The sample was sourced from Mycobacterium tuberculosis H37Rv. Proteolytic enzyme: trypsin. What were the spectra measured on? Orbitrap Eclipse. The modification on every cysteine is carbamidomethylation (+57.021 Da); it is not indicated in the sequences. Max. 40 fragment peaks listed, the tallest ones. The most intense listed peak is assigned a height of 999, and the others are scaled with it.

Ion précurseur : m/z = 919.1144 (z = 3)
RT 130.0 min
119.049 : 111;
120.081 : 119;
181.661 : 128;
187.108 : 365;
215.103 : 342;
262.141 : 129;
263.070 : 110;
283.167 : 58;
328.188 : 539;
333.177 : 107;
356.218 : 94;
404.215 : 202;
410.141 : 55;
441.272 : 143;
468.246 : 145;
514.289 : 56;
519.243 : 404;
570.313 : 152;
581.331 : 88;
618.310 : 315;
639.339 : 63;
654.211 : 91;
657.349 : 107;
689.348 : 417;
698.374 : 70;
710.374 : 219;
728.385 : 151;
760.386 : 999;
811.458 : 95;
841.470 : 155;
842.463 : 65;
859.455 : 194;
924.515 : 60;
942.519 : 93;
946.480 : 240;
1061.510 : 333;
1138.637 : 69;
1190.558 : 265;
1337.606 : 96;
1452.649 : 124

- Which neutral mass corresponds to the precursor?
  The value is 2754.321 Da, the product of (m/z − 1.00728) and 3.

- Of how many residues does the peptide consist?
  Residues: 26.

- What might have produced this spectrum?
  DVILESAITTIM[Oxidation]DFEDSVAAVDAADK [0.99]

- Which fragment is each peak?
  {"262.14": "y2", "333.18": "y3", "404.22": "y4", "519.24": "y5", "618.31": "y6", "689.35": "y7", "760.39": "y8", "859.46": "y9", "946.48": "y10", "1061.51": "y11", "1190.56": "y12", "1452.65": "y14", "215.10": "b2", "328.19": "b3", "441.27": "b4", "570.31": "b5", "657.35": "b6", "728.39": "b7", "841.47": "b8", "942.52": "b9", "639.34": "b6-18", "710.37": "b7-18", "924.52": "b9-18", "1138.64": "b11-18", "187.11": "a2", "263.07": "internal M[Oxidation]D", "356.22": "internal ILE", "410.14": "internal M[Oxidation]DF", "120.08": "imm. F"}

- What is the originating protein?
  Malate synthase G (glcB, P9WK17), residues 259 to 284.

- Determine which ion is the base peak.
  mz=760.386; ion=y8; description=the last 8 residues (AAVDAADK), charge 1+